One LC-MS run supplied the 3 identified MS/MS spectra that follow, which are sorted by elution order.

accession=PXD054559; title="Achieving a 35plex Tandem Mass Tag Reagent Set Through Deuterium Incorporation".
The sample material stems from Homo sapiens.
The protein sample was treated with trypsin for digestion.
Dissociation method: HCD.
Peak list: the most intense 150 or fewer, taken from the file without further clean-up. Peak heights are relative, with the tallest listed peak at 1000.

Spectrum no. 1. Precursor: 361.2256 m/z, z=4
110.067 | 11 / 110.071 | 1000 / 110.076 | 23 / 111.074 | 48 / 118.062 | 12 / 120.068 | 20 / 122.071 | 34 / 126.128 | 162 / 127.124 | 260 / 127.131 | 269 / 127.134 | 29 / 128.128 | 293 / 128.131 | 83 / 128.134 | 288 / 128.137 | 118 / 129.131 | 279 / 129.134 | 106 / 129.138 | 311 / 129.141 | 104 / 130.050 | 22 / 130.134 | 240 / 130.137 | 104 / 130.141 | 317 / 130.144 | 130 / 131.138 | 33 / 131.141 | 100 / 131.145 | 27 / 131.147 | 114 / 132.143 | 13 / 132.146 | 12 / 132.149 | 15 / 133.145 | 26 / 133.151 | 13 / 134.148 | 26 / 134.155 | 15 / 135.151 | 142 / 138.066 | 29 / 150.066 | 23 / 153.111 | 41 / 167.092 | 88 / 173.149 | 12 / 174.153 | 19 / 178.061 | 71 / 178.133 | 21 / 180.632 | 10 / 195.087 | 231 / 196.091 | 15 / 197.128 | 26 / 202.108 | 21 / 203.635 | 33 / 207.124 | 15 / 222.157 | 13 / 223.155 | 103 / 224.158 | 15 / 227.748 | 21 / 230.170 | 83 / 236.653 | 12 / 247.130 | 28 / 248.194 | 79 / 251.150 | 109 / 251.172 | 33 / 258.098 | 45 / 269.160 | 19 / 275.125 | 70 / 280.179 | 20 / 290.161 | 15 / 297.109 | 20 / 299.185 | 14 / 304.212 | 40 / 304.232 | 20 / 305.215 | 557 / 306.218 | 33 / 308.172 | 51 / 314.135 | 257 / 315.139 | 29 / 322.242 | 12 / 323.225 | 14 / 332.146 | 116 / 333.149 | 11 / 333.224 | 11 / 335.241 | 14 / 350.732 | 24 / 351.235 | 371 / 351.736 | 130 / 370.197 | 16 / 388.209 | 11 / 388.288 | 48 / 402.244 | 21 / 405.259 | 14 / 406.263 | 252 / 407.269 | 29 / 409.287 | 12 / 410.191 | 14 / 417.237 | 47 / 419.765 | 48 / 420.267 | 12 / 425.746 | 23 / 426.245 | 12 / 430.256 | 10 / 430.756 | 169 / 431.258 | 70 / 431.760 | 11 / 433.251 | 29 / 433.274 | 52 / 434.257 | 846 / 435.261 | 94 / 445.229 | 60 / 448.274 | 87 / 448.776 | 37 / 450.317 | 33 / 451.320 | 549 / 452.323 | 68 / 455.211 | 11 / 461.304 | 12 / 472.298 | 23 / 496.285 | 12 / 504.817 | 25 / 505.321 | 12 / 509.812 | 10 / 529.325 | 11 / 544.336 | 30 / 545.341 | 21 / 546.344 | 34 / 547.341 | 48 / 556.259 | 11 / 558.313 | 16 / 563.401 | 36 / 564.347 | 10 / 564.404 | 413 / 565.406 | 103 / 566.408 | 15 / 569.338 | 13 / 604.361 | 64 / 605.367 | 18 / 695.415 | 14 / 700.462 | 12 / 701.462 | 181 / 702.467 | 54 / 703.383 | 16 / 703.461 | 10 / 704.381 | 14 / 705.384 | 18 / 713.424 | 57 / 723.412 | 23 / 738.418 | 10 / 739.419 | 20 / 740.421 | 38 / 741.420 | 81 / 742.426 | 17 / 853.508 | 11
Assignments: 451.320 y1+ +K[TMTpro], 564.404 y2+ +L, 701.462 y3+ +H, 351.235 y3++, 419.765 y4++ +H, 280.179 y4+++, 448.274 y5++ +G, 299.185 y5+++, 504.817 y6++ +I, 434.257 b1+ +[TMTpro]-E, 547.341 b2+ +I, 604.361 b3+ +G, 741.420 b4+ +H, 496.285 b6++ +HL, 529.325 b2-H2O+, 723.412 b4-H2O+, 406.263 a1+, 713.424 a4+, 167.092 GH-CO internal, 195.087 GH internal, 223.155 HL-CO internal, 247.130 HH-CO internal, 251.150 HL internal, 275.125 HH internal, 308.172 IGH internal, 332.146 GHH internal, 388.209 HHL internal, 445.229 IGHH internal, 110.071 imm H, 305.215 intact tag, 126.128 tag reporter, 127.124 tag reporter, 127.131 tag reporter, 127.134 tag reporter, 128.128 tag reporter, 128.131 tag reporter, 128.134 tag reporter, 128.137 tag reporter, 129.131 tag reporter, 129.134 tag reporter, 129.138 tag reporter, 129.141 tag reporter, 130.134 tag reporter, 130.137 tag reporter, 130.141 tag reporter, 130.144 tag reporter, 131.138 tag reporter, 131.141 tag reporter, 131.145 tag reporter, 131.147 tag reporter, 132.143 tag reporter, 132.146 tag reporter, 132.149 tag reporter, 133.145 tag reporter, 133.151 tag reporter, 134.148 tag reporter, 134.155 tag reporter, 135.151 tag reporter, 111.074 imm H 13C, 196.091 GH internal 13C, 224.158 HL-CO internal 13C, 306.218 intact tag 13C, 333.149 GHH internal 13C, 351.736 y3++ 13C, 407.269 a1+ 13C, 420.267 y4++ 13C, 435.261 b1+ 13C, 448.776 y5++ 13C, 452.323 y1+ 13C, 505.321 y6++ 13C, 565.406 y2+ 13C, 566.408 y2+ 13C2, 605.367 b3+ 13C, 702.467 y3+ 13C, 742.426 b4+ 13C
Suggested sequence: [TMTpro]-EIGHHLK[TMTpro], 99%

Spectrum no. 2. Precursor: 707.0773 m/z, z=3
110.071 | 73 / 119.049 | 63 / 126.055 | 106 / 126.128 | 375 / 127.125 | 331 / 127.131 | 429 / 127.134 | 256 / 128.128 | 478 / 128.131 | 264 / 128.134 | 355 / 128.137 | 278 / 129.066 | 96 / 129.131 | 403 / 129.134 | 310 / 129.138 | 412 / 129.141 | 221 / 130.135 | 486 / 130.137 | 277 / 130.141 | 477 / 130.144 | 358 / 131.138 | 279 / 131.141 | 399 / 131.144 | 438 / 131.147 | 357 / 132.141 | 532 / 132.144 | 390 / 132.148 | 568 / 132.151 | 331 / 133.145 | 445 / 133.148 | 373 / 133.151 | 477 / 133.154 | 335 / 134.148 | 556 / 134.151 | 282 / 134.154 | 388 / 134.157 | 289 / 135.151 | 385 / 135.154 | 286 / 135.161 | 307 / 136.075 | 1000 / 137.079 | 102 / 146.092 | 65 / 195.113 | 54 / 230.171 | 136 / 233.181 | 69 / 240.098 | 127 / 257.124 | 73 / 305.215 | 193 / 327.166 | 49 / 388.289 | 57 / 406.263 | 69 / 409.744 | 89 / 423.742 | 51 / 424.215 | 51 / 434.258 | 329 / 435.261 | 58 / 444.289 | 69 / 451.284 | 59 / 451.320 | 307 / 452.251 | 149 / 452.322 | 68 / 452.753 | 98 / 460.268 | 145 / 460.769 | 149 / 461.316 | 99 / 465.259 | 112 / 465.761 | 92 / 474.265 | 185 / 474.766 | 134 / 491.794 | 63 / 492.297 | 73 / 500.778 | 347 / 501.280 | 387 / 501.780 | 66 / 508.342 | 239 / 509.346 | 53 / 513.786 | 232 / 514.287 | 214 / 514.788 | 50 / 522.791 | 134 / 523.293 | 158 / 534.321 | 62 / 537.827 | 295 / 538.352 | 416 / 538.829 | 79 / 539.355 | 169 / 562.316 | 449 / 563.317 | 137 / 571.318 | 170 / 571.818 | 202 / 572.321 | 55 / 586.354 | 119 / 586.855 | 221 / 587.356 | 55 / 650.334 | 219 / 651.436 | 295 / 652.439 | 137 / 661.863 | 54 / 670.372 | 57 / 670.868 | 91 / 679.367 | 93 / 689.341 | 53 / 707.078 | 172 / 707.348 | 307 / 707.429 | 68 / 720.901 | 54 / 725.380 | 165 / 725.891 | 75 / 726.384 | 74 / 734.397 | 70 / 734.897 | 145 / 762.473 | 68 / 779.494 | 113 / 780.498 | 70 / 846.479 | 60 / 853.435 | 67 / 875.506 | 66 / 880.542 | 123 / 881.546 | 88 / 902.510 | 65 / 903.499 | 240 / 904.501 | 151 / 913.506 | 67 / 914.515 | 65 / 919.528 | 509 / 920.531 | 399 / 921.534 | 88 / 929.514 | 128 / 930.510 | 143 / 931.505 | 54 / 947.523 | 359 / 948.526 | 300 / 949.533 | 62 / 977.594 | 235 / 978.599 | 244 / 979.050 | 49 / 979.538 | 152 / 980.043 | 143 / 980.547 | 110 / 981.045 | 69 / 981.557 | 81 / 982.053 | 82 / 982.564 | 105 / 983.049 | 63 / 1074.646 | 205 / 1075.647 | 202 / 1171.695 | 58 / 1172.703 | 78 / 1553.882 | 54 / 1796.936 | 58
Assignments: 451.320 y1+ +K[TMTpro], 538.352 y2+ +S, 651.436 y3+ +L, 779.494 y4+ +Q, 880.542 y5+ +T, 977.594 y6+ +P, 1074.646 y7+ +P, 537.827 y7++, 1171.695 y8+ +P, 586.354 y8++, 461.316 b1+ +[TMTpro]-R, 846.479 b5+, 423.742 b5++, 947.523 b6+ +T, 474.265 b6++, 522.791 b7++ +P, 571.318 b8++ +P, 670.372 b10++ +PT, 734.397 b11++ +Q, 762.473 y4-NH3+, 929.514 b6-H2O+, 465.259 b6-H2O++, 513.786 b7-H2O++, 562.316 b8-H2O++, 725.891 b11-NH3++, 919.528 a6+, 327.166 PTQ internal, 424.215 PPTQ internal, 305.215 intact tag, 126.128 tag reporter, 127.125 tag reporter, 127.131 tag reporter, 127.134 tag reporter, 128.128 tag reporter, 128.131 tag reporter, 128.134 tag reporter, 128.137 tag reporter, 129.131 tag reporter, 129.134 tag reporter, 129.138 tag reporter, 129.141 tag reporter, 130.135 tag reporter, 130.137 tag reporter, 130.141 tag reporter, 130.144 tag reporter, 131.138 tag reporter, 131.141 tag reporter, 131.144 tag reporter, 131.147 tag reporter, 132.141 tag reporter, 132.144 tag reporter, 132.148 tag reporter, 132.151 tag reporter, 133.145 tag reporter, 133.148 tag reporter, 133.151 tag reporter, 133.154 tag reporter, 134.148 tag reporter, 134.151 tag reporter, 134.154 tag reporter, 134.157 tag reporter, 135.151 tag reporter, 135.154 tag reporter, 135.161 tag reporter, 452.322 y1+ 13C, 465.761 b6-H2O++ 13C, 474.766 b6++ 13C, 514.287 b7-H2O++ 13C, 514.788 b7-H2O++ 13C2, 523.293 b7++ 13C, 539.355 y2+ 13C, 571.818 b8++ 13C, 572.321 b8++ 13C2, 586.855 y8++ 13C, 587.356 y8++ 13C2, 652.439 y3+ 13C, 670.868 b10++ 13C, 734.897 b11++ 13C, 780.498 y4+ 13C, 881.546 y5+ 13C, 920.531 a6+ 13C, 921.534 a6+ 13C2, 930.510 b6-H2O+ 13C, 931.505 b6-H2O+ 13C2, 948.526 b6+ 13C, 949.533 b6+ 13C2, 978.599 y6+ 13C, 1075.647 y7+ 13C, 1172.703 y8+ 13C
Suggested sequence: [TMTpro]-RPSNSTPPPTQLSK[TMTpro] selected as M+1, 90%

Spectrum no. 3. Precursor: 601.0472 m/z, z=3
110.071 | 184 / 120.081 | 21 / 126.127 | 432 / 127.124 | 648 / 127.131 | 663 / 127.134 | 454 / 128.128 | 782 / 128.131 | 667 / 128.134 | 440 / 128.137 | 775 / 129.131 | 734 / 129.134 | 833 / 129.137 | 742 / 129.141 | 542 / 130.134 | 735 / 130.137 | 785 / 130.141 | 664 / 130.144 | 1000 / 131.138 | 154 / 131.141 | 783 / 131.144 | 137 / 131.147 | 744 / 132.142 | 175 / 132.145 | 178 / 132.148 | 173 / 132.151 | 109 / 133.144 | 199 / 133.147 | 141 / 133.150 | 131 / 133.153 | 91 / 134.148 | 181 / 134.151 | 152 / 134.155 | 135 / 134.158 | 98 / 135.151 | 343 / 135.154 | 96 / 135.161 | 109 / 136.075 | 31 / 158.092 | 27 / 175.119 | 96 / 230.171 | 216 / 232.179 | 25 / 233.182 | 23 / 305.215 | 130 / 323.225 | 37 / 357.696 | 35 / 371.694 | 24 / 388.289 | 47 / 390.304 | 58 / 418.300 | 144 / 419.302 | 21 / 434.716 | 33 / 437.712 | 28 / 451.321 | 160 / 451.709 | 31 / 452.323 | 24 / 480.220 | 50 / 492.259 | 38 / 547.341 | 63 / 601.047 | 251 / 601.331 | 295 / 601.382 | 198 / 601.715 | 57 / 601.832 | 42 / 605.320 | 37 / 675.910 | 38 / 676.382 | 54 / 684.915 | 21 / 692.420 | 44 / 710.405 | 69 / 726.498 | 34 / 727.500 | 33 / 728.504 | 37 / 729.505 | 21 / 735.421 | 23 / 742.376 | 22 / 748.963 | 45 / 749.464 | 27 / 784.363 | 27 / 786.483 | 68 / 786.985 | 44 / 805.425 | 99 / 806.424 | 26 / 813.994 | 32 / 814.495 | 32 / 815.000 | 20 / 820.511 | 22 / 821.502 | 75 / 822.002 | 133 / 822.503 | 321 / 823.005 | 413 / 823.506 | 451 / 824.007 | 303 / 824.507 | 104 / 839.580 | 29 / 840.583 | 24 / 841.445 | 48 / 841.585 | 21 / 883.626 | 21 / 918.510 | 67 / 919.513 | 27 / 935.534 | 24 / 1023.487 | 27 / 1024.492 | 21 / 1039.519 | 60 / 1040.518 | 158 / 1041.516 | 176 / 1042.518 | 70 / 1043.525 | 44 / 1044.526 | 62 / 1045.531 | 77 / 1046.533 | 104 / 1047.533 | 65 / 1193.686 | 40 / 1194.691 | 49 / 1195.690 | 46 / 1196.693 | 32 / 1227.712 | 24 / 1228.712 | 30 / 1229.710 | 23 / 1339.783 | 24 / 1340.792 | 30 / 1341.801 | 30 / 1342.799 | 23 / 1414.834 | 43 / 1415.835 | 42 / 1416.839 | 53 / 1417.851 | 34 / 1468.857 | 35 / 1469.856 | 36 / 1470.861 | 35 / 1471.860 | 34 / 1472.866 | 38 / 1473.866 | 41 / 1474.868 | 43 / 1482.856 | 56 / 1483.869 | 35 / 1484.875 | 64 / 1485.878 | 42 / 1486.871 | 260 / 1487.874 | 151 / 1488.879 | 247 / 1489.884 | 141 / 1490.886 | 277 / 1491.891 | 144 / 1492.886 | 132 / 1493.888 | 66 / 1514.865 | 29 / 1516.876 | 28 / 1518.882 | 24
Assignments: 451.321 y1+ +K[TMTpro], 883.626 y2+ +K[TMTpro], 692.420 y6++, 418.300 b1+ +[TMTpro]-L, 547.341 b2+ +E, 676.382 b3+ +E, 805.425 b4+ +E, 918.510 b5+ +L, 675.910 b6++ +K[TMTpro], 390.304 a1+, 601.047 precursor+++, 305.215 intact tag, 126.127 tag reporter, 127.124 tag reporter, 127.131 tag reporter, 127.134 tag reporter, 128.128 tag reporter, 128.131 tag reporter, 128.134 tag reporter, 128.137 tag reporter, 129.131 tag reporter, 129.134 tag reporter, 129.137 tag reporter, 129.141 tag reporter, 130.134 tag reporter, 130.137 tag reporter, 130.141 tag reporter, 130.144 tag reporter, 131.138 tag reporter, 131.141 tag reporter, 131.144 tag reporter, 131.147 tag reporter, 132.142 tag reporter, 132.145 tag reporter, 132.148 tag reporter, 132.151 tag reporter, 133.144 tag reporter, 133.147 tag reporter, 133.150 tag reporter, 133.153 tag reporter, 134.148 tag reporter, 134.151 tag reporter, 134.155 tag reporter, 134.158 tag reporter, 135.151 tag reporter, 135.154 tag reporter, 135.161 tag reporter, 419.302 b1+ 13C, 452.323 y1+ 13C, 601.382 precursor+++ 13C, 601.715 precursor+++ 13C2, 806.424 b4+ 13C, 919.513 b5+ 13C
Suggested sequence: [TMTpro]-LEEELK[TMTpro]K[TMTpro], 90%